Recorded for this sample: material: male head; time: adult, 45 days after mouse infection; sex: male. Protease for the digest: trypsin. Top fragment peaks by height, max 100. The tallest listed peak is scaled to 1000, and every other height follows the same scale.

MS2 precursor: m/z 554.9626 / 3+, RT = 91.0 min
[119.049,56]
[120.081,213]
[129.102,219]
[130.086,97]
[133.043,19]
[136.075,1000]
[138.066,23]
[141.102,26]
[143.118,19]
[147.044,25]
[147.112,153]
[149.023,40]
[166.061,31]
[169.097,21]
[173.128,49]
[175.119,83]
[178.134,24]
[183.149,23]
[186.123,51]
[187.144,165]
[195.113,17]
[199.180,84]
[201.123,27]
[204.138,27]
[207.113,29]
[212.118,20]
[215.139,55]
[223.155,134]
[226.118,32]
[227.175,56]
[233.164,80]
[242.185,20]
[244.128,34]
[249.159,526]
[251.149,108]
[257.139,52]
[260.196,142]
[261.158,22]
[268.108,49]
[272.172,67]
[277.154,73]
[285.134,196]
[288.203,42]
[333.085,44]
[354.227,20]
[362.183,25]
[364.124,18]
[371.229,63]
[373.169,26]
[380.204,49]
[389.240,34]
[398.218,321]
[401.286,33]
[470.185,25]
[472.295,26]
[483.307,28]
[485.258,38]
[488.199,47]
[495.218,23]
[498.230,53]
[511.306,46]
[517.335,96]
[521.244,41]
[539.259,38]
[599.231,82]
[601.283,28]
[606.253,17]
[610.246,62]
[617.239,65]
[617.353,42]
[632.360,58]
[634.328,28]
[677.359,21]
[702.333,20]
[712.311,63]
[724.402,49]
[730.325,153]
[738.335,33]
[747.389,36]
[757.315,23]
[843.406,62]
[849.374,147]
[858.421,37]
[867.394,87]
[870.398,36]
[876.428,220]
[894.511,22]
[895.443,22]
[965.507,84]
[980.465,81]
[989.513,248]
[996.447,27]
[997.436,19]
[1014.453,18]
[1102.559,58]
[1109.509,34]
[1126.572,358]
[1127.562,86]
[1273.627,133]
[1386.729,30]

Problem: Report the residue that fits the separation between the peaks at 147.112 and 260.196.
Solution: The distance between the peaks is 113.084, which fits the residue mass of leucine or isoleucine (L/I), 113.084.

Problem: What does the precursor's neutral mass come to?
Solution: With 1.00728 as the proton mass, (m/z − 1.00728) × 3 = 1661.866 Da.

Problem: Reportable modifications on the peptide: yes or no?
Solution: Nope.

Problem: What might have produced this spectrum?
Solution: YIIFHIEDDKEIK, 99%

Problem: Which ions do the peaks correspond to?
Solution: 147.112 y1, 260.196 y2, 389.240 y3, 517.335 y4, 632.360 y5, 747.389 y6, 876.428 y7, 989.513 y8, 1126.572 y9, 1386.729 y11, 277.154 b2, 129.102 y1-H2O, 130.086 y1-NH3, 242.185 y2-H2O, 371.229 y3-H2O, 858.421 y7-H2O, 249.159 a2, 199.180 internal-II-CO, 223.155 internal-HI-CO, 227.175 internal-II, 233.164 internal-IF-CO, 244.128 internal-DK, 251.149 internal-HI, 257.139 internal-FH-CO, 261.158 internal-IF, 285.134 internal-FH, 373.169 internal-DKE, 398.218 internal-IFH, 488.199 internal-EDDK, 495.218 internal-HIED, 120.081 F immonium, 136.075 Y immonium